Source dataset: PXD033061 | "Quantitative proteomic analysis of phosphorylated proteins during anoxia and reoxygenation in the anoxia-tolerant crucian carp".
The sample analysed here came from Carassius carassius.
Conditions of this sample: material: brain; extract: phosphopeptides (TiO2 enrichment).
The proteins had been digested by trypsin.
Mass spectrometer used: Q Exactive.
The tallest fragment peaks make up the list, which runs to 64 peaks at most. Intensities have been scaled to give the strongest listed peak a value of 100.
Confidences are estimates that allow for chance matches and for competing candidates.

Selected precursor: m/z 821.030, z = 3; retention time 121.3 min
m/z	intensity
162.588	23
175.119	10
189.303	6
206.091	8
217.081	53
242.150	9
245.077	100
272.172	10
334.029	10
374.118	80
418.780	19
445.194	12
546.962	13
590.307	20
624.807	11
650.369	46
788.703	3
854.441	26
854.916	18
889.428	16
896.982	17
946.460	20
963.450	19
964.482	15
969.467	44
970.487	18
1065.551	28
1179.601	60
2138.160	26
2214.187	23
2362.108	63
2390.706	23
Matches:
1) DEEVLS[Phospho]PHKS[Phospho]PLDFNTMLTK | very likely
Modified residues: phosphorylation on S6 and phosphorylation on S10
Chemical formula: C101H163N25O40P2S
Share of listed intensity explained: 50%
Backbone bonds with an ion: 6 of 19
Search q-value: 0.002
From protein: Ankyrin-2-like isoform X1 (LOC113105852, A0A6P6PQD6)
Observed mass: 2460.068 Da
Ion assignments: 217.081 = a2 | 245.077 = b2 | 374.118 = b3 | 590.307 = y10(2+) | 624.807 = y11-H3PO4(2+) | 854.441 = y7 | 854.916 = y14(2+) | 889.428 = y15-H3PO4(2+) | 969.467 = y8 | 1179.601 = y10